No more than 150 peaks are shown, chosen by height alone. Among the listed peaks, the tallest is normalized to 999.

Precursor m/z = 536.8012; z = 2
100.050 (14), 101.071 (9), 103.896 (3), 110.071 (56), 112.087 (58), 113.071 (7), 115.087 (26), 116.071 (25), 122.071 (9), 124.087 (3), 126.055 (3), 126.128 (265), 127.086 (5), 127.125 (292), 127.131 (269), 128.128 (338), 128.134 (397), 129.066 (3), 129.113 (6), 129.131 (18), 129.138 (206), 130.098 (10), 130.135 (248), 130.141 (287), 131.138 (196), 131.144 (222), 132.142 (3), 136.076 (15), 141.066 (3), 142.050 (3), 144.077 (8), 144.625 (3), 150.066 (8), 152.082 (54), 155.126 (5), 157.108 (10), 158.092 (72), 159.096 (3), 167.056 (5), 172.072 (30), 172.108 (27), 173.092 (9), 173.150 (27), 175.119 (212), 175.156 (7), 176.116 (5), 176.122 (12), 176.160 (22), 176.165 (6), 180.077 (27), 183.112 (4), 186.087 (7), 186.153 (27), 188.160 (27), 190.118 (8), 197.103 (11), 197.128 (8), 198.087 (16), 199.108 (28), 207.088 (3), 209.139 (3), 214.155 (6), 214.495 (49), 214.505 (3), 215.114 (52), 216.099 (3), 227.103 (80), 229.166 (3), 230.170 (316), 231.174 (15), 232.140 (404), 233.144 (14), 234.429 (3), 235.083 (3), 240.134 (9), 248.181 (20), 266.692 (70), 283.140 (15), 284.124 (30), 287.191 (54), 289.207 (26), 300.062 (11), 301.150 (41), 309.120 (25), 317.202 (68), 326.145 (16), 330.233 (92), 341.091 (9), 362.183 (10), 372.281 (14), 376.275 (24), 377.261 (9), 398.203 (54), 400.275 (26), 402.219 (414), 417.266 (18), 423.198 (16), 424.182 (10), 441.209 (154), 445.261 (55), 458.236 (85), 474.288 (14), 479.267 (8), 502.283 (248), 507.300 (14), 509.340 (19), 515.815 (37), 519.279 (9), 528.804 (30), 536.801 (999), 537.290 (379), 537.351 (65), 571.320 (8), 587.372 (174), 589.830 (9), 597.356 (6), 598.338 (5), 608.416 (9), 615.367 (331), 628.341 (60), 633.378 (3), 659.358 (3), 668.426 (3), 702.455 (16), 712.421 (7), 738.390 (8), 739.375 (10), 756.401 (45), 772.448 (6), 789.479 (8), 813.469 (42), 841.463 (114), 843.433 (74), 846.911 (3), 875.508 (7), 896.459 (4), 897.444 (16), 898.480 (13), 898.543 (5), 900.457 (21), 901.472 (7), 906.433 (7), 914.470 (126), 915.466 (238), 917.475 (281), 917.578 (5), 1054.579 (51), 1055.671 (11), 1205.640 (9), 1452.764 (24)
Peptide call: (+229.16)-SQGLPEGR
Probability: 0.99
Other contenders: none
Modifications: a TMT 6/10/11-plex tag on the N-terminus | Elemental formula: C42[13C]4H78N13[15N]O15 | Calculated monoisotopic mass: 1071.5876 Da | Share of listed intensity explained: 67% | Bond coverage: 7 of 7 | Species: Homo sapiens | Neutral mass: 1071.588 Da
What each peak is: 536.801 [p++] | 232.140 [y2+] | 128.134 [tag reporter] | 128.128 [tag reporter] | 615.367 [b4+] | 230.170 [cleaved tag] | 127.125 [tag reporter] | 130.141 [tag reporter] | 127.131 [tag reporter] | 126.128 [tag reporter] | 502.283 [b3+] | 130.135 [tag reporter] | 131.144 [tag reporter] | 175.119 [y1+] | 129.138 [tag reporter] | 131.138 [tag reporter] | 587.372 [a4+] | 441.209 [y4-NH3+] | 841.463 [b6+] | 458.236 [y4+] | 158.092 [y1-NH3+] | 317.202 [b1+] | 628.341 [y6+] | 112.087 [imm. R-NH3] | 445.261 [b2+] | 215.114 [y2-NH3+] | 756.401 [y7+] | 813.469 [a6+] | 284.124 [internal PEG] | 289.207 [a1+] | 417.266 [a2+] | 129.131 [tag reporter] | 231.174 [cleaved tag 13C] | 474.288 [a3+] | 233.144 [y2+ 13C] | 898.480 [b7+] | 176.122 [y1+ 13C] | 157.108 [y1-H2O+] | 739.375 [y7-NH3+] | 101.071 [imm. Q] | 738.390 [y7-H2O+] | 571.320 [y5+] | 712.421 [b5+] | 597.356 [b4-H2O+] | 129.113 [imm. R] | 598.338 [b4-NH3+] | 159.096 [y1-NH3+ 13C] | 132.142 [tag reporter 13C]

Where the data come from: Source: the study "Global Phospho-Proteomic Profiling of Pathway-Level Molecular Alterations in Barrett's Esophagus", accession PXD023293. The sample originates from Homo sapiens. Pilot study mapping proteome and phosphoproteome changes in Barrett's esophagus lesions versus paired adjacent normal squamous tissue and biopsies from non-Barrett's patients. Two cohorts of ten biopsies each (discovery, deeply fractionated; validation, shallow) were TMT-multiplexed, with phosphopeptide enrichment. Sample conditions: material: esophageal biopsy; multiplexed: Barrett's esophagus, paired adjacent normal and non-Barrett's control biopsies. Digest: trypsin. Measured on Q Exactive HF-X. These are deconvoluted peaks, so an ion of higher charge, the precursor included, can appear at its 1+ m/z.